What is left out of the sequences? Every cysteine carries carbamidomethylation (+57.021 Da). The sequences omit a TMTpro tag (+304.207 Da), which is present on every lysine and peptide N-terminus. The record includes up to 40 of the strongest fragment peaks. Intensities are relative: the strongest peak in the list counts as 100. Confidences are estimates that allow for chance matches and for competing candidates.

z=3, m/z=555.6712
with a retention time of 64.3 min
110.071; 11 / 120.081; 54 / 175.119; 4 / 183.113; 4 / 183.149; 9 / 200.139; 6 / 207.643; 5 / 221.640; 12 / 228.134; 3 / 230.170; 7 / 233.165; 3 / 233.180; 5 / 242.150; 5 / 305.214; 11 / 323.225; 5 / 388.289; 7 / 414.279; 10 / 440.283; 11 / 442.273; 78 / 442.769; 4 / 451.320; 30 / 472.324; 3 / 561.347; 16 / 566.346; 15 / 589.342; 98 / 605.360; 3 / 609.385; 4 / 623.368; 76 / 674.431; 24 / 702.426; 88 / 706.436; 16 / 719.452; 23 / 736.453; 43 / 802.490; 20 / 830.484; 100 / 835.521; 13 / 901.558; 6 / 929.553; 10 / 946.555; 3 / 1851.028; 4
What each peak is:
451.320	y1 +K
566.346	y2 +D
623.368	y3 +G
736.453	y4 +L
835.521	y5 +V
442.273	b1 +H
221.640	b1^2
589.342	b2 +F
702.426	b3 +L
830.484	b4 +Q
929.553	b5 +V
605.360	y3-H2O
946.555	y6-NH3
414.279	a1
561.347	a2
674.431	a3
802.490	a4
901.558	a5
200.139	int(QV-CO)
228.134	int(QV)
242.150	int(LQ)
110.071	immonium H
120.081	immonium F
305.214	cleaved tag
Leading candidate: HFLQVLGDK [confident, 99%]
Elemental formula: C65[13C]14H127N15[15N]4O19
Calculated mass: 1663.9907 Da
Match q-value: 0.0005
Species: Rattus norvegicus
Precursor neutral mass: 1663.992 Da
Peptide ends: one end was not made by the enzyme

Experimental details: Source species: Rattus norvegicus. Sample details: material: hippocampus; time: aged (70 weeks old at start); tmt mix: ethanol gavage and water gavage rats; fraction: 5. Digestion: trypsin. Mass spectrometer: Q Exactive HF.